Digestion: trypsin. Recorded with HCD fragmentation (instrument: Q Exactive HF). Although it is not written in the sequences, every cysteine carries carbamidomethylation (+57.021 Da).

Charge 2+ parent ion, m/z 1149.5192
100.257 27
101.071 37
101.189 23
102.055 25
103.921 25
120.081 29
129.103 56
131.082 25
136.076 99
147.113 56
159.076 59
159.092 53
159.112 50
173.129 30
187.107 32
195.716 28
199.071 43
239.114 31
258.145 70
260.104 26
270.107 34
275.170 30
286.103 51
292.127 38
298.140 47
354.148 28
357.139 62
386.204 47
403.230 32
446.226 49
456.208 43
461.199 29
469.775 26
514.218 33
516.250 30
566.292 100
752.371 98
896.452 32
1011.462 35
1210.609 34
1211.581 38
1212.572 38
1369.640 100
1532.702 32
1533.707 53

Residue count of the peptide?
The peptide has 19 residues.

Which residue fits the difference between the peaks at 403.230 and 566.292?
A difference of 163.062 is observed; it matches tyrosine (Y), residue mass 163.063.

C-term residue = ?
Lysine, i.e. K.

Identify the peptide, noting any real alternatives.
1. ASESVEYYGTSLMQWYQQK	0.99

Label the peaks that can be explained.
m/z 101.071: Imm-Q
m/z 102.055: Imm-E
m/z 129.103: y1-H2O+
m/z 131.082: a2+
m/z 136.076: Imm-Y
m/z 147.113: y1+
m/z 159.076: b2+
m/z 159.092: Imm-W
m/z 159.112: internal SV-CO
m/z 187.107: internal SV
m/z 258.145: y2-NH3+
m/z 260.104: internal MQ
m/z 270.107: b3-H2O+
m/z 275.170: y2+
m/z 292.127: internal YQ
m/z 357.139: b4-H2O+
m/z 386.204: y3-NH3+
m/z 403.230: y3+
m/z 456.208: b5-H2O+
m/z 566.292: y4+
m/z 752.371: y5+
m/z 1011.462: y7+
m/z 1211.581: y9+
m/z 1369.640: y11+
m/z 1532.702: y12+
m/z 1533.707: y12+ 13C

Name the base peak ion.
The ion at m/z 566.292 is y4+, corresponding to the last 4 residues (YQQK), charge 1+.